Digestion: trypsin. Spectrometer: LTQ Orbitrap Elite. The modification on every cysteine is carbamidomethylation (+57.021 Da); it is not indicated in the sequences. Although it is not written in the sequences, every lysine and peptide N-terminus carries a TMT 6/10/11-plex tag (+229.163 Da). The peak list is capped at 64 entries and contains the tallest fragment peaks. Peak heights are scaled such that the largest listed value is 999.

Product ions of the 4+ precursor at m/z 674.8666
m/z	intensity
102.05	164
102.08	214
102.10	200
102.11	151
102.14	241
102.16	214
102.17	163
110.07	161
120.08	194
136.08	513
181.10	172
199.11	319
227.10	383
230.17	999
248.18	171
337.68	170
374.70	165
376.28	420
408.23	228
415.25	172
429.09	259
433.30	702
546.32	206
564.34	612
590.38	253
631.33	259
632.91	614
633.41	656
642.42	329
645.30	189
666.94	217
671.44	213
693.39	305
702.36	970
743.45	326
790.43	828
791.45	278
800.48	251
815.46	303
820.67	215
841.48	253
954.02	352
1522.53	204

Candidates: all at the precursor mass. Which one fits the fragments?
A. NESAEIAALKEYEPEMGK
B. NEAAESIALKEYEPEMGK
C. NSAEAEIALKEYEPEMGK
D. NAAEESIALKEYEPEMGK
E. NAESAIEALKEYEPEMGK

E = NAESAIEALKEYEPEMGK. Matching the b and y ions to the spectrum gives 9 for A, 8 for B, 10 for C, 9 for D and 12 for E.

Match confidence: confident, 99%
Fragment ions: 102.05: immonium E, 136.08: immonium Y, 199.11: int EP-28, 227.10: int EP, 230.17: whole tag, 376.28: y1, 415.25: b2, 433.30: y2, 564.34: y3, 631.33: b4, 671.44: int EALK, 693.39: y4, 702.36: b5, 743.45: b10^2, 790.43: y5, 815.46: b6, 841.48: y10^2, 954.02: b13^2